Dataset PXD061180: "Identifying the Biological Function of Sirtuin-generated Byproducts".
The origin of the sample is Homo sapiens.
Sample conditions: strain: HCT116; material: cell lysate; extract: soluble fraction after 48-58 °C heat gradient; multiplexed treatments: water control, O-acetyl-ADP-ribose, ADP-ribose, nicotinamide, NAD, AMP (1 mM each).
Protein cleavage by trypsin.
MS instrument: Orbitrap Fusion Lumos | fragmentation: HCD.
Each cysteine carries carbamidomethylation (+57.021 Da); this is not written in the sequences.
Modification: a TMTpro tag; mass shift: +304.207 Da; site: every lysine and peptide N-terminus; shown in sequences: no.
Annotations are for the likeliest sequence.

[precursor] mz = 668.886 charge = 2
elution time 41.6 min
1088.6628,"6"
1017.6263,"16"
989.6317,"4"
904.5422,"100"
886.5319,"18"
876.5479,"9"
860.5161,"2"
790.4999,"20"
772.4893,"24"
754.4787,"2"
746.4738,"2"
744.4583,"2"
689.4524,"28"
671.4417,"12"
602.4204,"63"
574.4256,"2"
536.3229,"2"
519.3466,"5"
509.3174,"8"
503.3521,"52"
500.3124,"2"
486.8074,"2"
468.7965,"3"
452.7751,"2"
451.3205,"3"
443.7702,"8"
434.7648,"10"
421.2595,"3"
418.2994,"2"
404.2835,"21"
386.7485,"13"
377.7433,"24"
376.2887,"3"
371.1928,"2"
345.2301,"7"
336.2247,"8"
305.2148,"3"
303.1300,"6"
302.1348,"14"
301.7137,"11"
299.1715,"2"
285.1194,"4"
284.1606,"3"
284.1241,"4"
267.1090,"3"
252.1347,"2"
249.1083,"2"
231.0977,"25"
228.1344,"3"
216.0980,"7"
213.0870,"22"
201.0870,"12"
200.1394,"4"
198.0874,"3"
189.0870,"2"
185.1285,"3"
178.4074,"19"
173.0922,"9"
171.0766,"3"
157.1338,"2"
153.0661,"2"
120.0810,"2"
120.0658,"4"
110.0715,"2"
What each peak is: [(120.0658, "y1"), (249.1083, "y2"), (404.2835, "b1"), (503.3521, "b2"), (602.4204, "b3"), (689.4524, "b4"), (790.4999, "b5"), (904.5422, "b6"), (1017.6263, "b7"), (1088.6628, "b8"), (231.0977, "y2-H2O"), (302.1348, "y3-H2O"), (671.4417, "b4-H2O"), (772.4893, "b5-H2O"), (886.5319, "b6-H2O"), (376.2887, "a1"), (574.4256, "a3"), (876.5479, "a6"), (989.6317, "a7"), (157.1338, "IA-CO internal"), (171.0766, "ST-H2O internal"), (173.0922, "AE-CO internal"), (185.1285, "IA internal"), (189.0870, "ST internal"), (198.0874, "TN-H2O internal"), (200.1394, "NI-CO internal"), (201.0870, "AE internal"), (216.0980, "TN internal"), (228.1344, "NI internal"), (285.1194, "STN-H2O internal"), (299.1715, "NIA internal"), (303.1300, "STN internal"), (305.2148, "tag ion")]
Best match: VVVSTNIAET, 99%
PTMs: only the fixed ones | Molecular formula: C52[13C]7H102N12[15N]2O20 | Matched intensity: 72% | Backbone bonds with an ion: 9 of 9 | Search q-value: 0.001 | From protein: ATP-dependent RNA helicase DHX15 (DHX15, O43143) | Organism: Homo sapiens | Precursor neutral mass: 1335.757 Da | Specificity: one end was not made by the enzyme | Order taken from the database: none